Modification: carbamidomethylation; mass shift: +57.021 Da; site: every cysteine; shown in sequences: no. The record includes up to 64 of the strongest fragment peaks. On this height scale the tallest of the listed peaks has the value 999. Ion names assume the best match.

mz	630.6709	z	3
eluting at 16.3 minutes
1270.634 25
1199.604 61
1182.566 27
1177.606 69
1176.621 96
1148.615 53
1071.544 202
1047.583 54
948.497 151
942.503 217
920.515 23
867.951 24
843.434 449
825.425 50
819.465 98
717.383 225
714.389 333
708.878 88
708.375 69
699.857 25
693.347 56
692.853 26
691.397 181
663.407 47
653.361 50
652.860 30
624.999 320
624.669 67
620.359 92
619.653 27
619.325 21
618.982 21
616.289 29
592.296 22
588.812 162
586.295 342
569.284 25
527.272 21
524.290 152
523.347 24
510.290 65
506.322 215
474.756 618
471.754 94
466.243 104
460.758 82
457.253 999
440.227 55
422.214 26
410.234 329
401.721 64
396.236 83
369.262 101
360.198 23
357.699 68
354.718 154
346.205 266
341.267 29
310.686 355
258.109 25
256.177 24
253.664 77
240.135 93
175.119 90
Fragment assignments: [(175.12, "y1 +R"), (360.20, "y3 +GQ"), (457.25, "y4 +P"), (586.30, "y5 +E"), (714.39, "y6 +K"), (357.70, "y6(2+)"), (843.43, "y7 +E"), (942.50, "y8 +V"), (471.75, "y8(2+)"), (1071.54, "y9 +E"), (1199.60, "y10 +Q"), (1270.63, "y11 +A"), (692.85, "y12(2+) +N"), (256.18, "b2 +RV"), (369.26, "b3 +L"), (506.32, "b4 +H"), (253.66, "b4(2+)"), (620.36, "b5 +N"), (310.69, "b5(2+)"), (691.40, "b6 +A"), (346.21, "b6(2+)"), (819.47, "b7 +Q"), (410.23, "b7(2+)"), (948.50, "b8 +E"), (474.76, "b8(2+)"), (1047.58, "b9 +V"), (524.29, "b9(2+)"), (1176.62, "b10 +E"), (588.81, "b10(2+)"), (652.86, "b11(2+) +K"), (717.38, "b12(2+) +E"), (440.23, "y4-NH3"), (825.43, "y7-H2O"), (527.27, "y9-H2O(2+)"), (1182.57, "y10-NH3"), (401.72, "b7-NH3(2+)"), (466.24, "b8-NH3(2+)"), (708.38, "b12-H2O(2+)"), (341.27, "a3"), (663.41, "a6"), (920.52, "a8"), (1148.62, "a10"), (624.67, "parent-H2O(3+)"), (625.00, "parent-NH3(3+)"), (258.11, "internal QE"), (708.88, "b12-H2O(2+) M+1")]
ID: RVLHNAQEVEKEPGQR [0.99]
Modified residues: none
Formula: C79H132N28O26
Calculated monoisotopic mass: 1888.9868 Da
Mass error: +2.2 ppm
Share of listed intensity explained: 89%
Bond coverage: 13 of 15
Protein's organism: Homo sapiens

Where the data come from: Species: Homo sapiens. The sample: treatment: SP1 motif DNA; method: label-free; reduction/alkylation: DTT and iodoacetamide. For these spectra the fragmentation method was HCD.